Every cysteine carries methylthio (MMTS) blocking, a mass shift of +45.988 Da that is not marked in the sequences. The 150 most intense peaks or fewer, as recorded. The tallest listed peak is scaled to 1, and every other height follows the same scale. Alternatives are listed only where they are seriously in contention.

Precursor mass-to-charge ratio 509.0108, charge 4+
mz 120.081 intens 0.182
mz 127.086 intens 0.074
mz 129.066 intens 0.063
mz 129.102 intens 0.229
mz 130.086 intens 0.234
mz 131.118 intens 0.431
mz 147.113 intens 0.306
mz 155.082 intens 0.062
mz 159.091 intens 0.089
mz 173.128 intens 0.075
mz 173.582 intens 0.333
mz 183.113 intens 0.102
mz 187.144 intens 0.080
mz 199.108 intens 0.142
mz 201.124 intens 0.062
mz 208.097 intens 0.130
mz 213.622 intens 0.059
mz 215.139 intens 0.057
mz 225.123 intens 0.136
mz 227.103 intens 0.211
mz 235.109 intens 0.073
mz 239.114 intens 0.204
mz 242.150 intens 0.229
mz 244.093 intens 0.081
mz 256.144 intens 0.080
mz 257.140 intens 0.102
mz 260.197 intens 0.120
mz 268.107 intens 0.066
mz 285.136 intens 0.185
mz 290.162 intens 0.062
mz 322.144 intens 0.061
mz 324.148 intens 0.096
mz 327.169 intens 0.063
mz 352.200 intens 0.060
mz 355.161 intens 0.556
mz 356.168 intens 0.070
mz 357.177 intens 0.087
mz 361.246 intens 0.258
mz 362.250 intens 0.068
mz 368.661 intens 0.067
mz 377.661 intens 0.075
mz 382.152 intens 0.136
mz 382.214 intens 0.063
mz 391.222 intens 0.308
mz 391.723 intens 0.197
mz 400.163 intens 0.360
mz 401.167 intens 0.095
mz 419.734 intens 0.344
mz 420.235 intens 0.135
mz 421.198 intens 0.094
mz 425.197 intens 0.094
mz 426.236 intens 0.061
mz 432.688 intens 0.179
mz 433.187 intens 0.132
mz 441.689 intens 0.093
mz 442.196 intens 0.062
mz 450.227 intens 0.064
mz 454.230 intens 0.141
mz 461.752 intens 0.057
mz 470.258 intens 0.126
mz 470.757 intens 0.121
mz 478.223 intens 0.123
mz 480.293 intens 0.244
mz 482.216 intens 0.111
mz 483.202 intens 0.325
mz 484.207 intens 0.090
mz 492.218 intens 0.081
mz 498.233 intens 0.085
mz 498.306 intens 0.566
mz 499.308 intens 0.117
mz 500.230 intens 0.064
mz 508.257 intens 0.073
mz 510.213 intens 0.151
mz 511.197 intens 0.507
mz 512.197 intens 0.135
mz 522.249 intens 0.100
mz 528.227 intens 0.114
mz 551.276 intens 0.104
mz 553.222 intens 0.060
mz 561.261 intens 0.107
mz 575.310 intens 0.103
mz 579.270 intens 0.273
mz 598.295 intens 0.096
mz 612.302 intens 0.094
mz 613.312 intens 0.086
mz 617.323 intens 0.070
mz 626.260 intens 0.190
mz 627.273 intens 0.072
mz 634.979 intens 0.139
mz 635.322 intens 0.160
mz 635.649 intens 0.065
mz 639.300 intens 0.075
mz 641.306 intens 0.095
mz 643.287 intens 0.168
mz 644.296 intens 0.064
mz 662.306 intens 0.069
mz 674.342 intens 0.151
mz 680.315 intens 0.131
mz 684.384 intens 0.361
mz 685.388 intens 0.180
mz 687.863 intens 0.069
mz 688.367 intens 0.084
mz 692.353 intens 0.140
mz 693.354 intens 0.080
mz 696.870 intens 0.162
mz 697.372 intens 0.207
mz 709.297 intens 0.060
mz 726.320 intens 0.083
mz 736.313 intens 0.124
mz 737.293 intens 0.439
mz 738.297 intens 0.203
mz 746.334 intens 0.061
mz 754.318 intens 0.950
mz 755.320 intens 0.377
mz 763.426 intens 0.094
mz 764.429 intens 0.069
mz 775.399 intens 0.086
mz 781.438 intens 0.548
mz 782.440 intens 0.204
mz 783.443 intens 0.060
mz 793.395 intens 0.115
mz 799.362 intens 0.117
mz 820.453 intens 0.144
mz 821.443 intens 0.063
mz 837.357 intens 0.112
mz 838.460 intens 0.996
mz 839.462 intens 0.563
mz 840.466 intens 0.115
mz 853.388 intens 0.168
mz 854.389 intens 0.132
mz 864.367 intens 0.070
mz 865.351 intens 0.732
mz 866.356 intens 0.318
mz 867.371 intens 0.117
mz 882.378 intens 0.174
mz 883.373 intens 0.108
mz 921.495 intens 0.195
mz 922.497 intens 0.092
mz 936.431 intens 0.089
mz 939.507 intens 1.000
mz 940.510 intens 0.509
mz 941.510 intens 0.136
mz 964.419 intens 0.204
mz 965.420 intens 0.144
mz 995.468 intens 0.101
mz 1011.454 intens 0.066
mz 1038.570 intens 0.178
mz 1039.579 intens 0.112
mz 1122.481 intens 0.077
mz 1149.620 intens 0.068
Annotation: [(147.11, "y1"), (260.20, "y2"), (361.25, "y3"), (498.31, "y4"), (684.38, "y5"), (781.44, "y6"), (391.22, "y6^2"), (838.46, "y7"), (419.73, "y7^2"), (939.51, "y8"), (470.26, "y8^2"), (1038.57, "y9"), (696.87, "y12^2"), (242.15, "b2"), (357.18, "b3"), (641.31, "b5"), (995.47, "b8"), (498.23, "b8^2"), (598.30, "b10^2"), (129.10, "y1-H2O"), (130.09, "y1-NH3"), (480.29, "y4-H2O"), (763.43, "y6-H2O"), (382.21, "y6-H2O^2"), (820.45, "y7-H2O"), (921.50, "y8-H2O"), (1149.62, "y10-NH3"), (575.31, "y10-NH3^2"), (687.86, "y12-H2O^2"), (225.12, "b2-NH3"), (425.20, "b7-H2O^2"), (613.31, "a5"), (352.20, "int HTL"), (355.16, "int PEQ"), (400.16, "int DFH"), (421.20, "int PWH"), (454.23, "int PEQV"), (478.22, "int GPWH"), (492.22, "int HPEQ"), (522.25, "int PWHT"), (612.30, "int PEQVTG"), (120.08, "immonium F"), (159.09, "immonium W"), (356.17, "int PEQ M+1"), (362.25, "y3 M+1"), (391.72, "y6^2 M+1"), (401.17, "int DFH M+1"), (420.24, "y7^2 M+1"), (470.76, "y8^2 M+1"), (499.31, "y4 M+1"), (685.39, "y5 M+1"), (688.37, "y12-H2O^2 M+1"), (697.37, "y12^2 M+1"), (764.43, "y6-H2O M+1"), (782.44, "y6 M+1"), (783.44, "y6 M+2"), (839.46, "y7 M+1"), (840.47, "y7 M+2"), (922.50, "y8-H2O M+1"), (940.51, "y8 M+1"), (941.51, "y8 M+2"), (1039.58, "y9 M+1")]
Rank 1: LQDFHPEQVTGPWHTLK
Match probability: 99%
PTMs: none
Theoretical neutral mass: 2032.0167 Da
Precursor mass error: -1.3 ppm
Source protein: Lipocalin 11 (Lcn11, A2BHR2)
Taxon: Mus musculus
Peptide ends: one end was not made by the enzyme

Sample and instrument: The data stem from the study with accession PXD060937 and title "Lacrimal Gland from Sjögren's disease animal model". The sample comes from Mus musculus. The study compares the lacrimal gland proteome of a mouse model of Sjögren's disease and aqueous-deficient dry eye with wild-type control mice. Lacrimal glands from 38-week-old male NOD-derived NOR/LtJ mice and age- and sex-matched BALB/c controls were analysed by label-free quantitative proteomics. The sample: material: lacrimal gland; strain: NOR/LtJ (NOD-derived); health: Sjögren's disease model (dry eye); time: 38 weeks of age; extract: urea lysate, S-Trap tryptic digest. Peptides were produced with trypsin as the protease. MS/MS on Orbitrap Fusion ETD, fragmentation by HCD.